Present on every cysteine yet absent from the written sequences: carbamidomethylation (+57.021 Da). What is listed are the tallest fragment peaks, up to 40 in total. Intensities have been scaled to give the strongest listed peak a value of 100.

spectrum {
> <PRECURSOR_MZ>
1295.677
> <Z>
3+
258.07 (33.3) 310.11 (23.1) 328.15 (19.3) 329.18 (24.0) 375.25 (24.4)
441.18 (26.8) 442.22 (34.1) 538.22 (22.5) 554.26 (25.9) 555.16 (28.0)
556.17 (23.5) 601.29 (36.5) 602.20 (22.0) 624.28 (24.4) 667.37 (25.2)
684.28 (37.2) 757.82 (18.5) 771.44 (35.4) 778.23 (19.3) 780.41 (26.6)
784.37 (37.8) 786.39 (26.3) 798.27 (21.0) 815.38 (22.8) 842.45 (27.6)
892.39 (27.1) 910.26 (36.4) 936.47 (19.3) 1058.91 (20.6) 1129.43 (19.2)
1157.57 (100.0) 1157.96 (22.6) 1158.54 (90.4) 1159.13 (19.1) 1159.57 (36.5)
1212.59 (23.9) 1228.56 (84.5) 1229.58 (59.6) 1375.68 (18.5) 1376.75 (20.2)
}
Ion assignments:
m/z 258.07: b(3)
m/z 329.18: b(4)
m/z 442.22: b(5)-H2O
m/z 601.29: y(5)
m/z 684.28: b(8)-H2O
m/z 771.44: y(7)
m/z 798.27: b(9)-NH3
m/z 815.38: b(9)
m/z 842.45: y(8)
m/z 1157.57: y(11)
m/z 1228.56: y(12)
m/z 1229.58: y(12) 13C
m/z 1375.68: y(13)
Peptide: TVGAMNGAISTEILNPTELLEQVQFAPSMAGLNLVQK - probable
Modifications: none
Formula: C170H282N44O55S2
Matched intensity: 42%
Species: Trichodesmium erythraeum
Precursor neutral mass: 3884.009 Da
Residues whose order the peaks leave open: T1-G3, M5-I9, S10-Q24, P27-M29, G31-L32, N33-K37

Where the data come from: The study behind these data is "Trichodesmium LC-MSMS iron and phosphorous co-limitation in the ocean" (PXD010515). This one is from Trichodesmium erythraeum IMS101. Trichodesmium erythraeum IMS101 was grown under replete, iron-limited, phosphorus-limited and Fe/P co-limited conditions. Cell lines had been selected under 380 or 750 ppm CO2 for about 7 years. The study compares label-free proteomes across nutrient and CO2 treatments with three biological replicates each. Sample conditions: strain: IMS101. The enzyme used for digestion was trypsin. MS/MS acquired on Orbitrap Fusion. Fragment tolerance: 0.5 m/z.